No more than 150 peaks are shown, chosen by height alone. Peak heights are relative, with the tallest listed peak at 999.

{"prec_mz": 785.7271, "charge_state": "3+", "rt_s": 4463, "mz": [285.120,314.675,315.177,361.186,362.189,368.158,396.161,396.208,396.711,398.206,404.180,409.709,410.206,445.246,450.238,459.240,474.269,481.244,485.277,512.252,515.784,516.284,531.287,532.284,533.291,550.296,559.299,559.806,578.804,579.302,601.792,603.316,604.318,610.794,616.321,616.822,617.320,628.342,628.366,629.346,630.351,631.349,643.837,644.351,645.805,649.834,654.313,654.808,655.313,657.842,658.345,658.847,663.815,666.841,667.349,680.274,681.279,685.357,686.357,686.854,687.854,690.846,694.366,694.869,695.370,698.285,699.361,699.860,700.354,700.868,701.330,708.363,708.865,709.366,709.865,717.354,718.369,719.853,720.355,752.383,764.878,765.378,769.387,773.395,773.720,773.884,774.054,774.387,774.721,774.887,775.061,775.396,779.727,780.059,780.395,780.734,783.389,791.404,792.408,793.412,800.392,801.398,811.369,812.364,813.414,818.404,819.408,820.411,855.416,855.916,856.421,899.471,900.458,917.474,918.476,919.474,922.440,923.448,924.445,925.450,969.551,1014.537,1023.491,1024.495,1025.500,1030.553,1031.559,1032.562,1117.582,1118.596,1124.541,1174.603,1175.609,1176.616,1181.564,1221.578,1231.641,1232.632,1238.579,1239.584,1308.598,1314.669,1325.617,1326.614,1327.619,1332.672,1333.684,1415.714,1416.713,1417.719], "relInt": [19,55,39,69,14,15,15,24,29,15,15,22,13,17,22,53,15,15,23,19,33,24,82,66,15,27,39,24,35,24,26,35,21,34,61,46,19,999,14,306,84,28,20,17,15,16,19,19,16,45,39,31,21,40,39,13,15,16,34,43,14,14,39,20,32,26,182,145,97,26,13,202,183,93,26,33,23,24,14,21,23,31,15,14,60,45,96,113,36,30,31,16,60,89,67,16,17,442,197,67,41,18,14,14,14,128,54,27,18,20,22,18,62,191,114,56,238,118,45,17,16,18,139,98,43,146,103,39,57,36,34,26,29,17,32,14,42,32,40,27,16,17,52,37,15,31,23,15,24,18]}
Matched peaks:
409.71	b6^2
450.24	b7-18^2
459.24	b7^2
515.78	b8^2
516.28	b8^2 isotope
550.30	b9-18^2
559.30	b9^2
559.81	b9^2 isotope
578.80	b10-18^2
579.30	b10-18^2 isotope
610.79	y12-18^2
616.32	b11^2
616.82	b11^2 isotope
617.32	b11^2 2nd isotope
654.31	y13-18^2
654.81	y13-17^2
655.31	y13-17^2 isotope
719.85	y14^2
720.36	y14^2 isotope
769.39	y15^2
779.73	prec-18^3
780.06	prec-18^3 isotope
780.40	prec-18^3 2nd isotope
780.73	prec-18^3 3rd isotope
800.39	b6-18
801.40	b6-18 isotope
818.40	b6
819.41	b6 isotope
820.41	b6 2nd isotope
899.47	b7-18
900.46	b7-17
917.47	b7
918.48	b7 isotope
919.47	b7 2nd isotope
1030.55	b8
1031.56	b8 isotope
1032.56	b8 2nd isotope
1117.58	b9
1124.54	y10
1174.60	b10
1175.61	b10 isotope
1176.62	b10 2nd isotope
1181.56	y11
1221.58	y12-17
1231.64	b11
1238.58	y12
1239.58	y12 isotope
1308.60	y13-17
1325.62	y13
1326.61	y13 isotope
1327.62	y13 2nd isotope
Proposed sequence: EFYKHIVLSGGSTM[Oxidation]YPGLPSR
Est. probability: 45%
Also possible: EFYKHIVLSGGSTMYP[Oxidation]GLPSR (prob. 15%); EFYKHIVLSGGTSM[Oxidation]YPGLPSR (prob. 5%)

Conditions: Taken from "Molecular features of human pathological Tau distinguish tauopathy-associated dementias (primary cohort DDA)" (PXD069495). In terms of species, the sample is from Homo sapiens. Sample conditions: material: cerebral cortex; clinical group: chronic traumatic encephalopathy; extract: sarkosyl-insoluble fraction. Digestion protease: trypsin. Mass spectrometer: timsTOF Pro.